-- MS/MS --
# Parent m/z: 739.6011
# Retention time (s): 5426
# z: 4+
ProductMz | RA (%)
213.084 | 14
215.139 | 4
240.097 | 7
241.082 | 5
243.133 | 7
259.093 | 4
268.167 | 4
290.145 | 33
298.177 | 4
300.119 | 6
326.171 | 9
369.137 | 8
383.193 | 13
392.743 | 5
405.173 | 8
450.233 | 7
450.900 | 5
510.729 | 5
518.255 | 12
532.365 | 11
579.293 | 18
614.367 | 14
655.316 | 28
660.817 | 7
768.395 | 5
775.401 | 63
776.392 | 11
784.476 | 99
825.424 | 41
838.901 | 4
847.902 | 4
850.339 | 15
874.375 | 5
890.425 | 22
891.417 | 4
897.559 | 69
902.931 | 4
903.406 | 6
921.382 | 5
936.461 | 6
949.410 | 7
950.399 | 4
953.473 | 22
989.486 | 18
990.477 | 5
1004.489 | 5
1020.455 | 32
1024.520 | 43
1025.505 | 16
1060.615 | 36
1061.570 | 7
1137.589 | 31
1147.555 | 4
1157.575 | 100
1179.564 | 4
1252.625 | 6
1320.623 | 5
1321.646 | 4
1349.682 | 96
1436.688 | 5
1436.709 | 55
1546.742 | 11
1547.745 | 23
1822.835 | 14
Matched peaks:
y2 +DR	290.145
y3 +D	405.173
y4 +L	518.255
y5 +H	655.316
y6 +L	768.395
y7 +G	825.424
y8 +Q	953.473
y9 +A	1024.520
y10 +I	1137.589
y11 +D	1252.625
y12 +P	1349.682
y13 +S	1436.709
y16 +EEQ	1822.835
b5	850.339
b6 +V	949.410
b7 +A	1020.455
y8-NH3	936.461
y14-H2O	1546.742
y14-NH3	1547.745
y15-NH3^2	838.901
y16-H2O^2	902.931
y16-NH3^2	903.406
internal IE-CO	215.139
internal EE-H2O	241.082
internal IE	243.133
internal EE	259.093
internal SPD	300.119
internal PDI	326.171
Top hit: TC[+305.0682]NLLVAIEEQSPDIAQGLHLDDR (fairly confident)
PTMs: glutathionylation on C2
Precursor error: +0.1 ppm
Matched intensity: 47%
Backbone bonds with an ion: 16 of 23
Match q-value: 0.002
Protein match: S-adenosylmethionine synthase (SMACR_04316, A0A8S8ZY57)
Organism: Sordaria macrospora
Measured neutral mass: 2954.375 Da

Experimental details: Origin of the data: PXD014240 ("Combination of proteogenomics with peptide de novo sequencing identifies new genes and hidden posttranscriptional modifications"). Species of origin: Sordaria macrospora. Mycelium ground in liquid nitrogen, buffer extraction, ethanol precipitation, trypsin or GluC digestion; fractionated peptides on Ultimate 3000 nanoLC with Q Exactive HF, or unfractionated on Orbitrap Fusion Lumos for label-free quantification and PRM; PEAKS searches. For digestion, trypsin was used.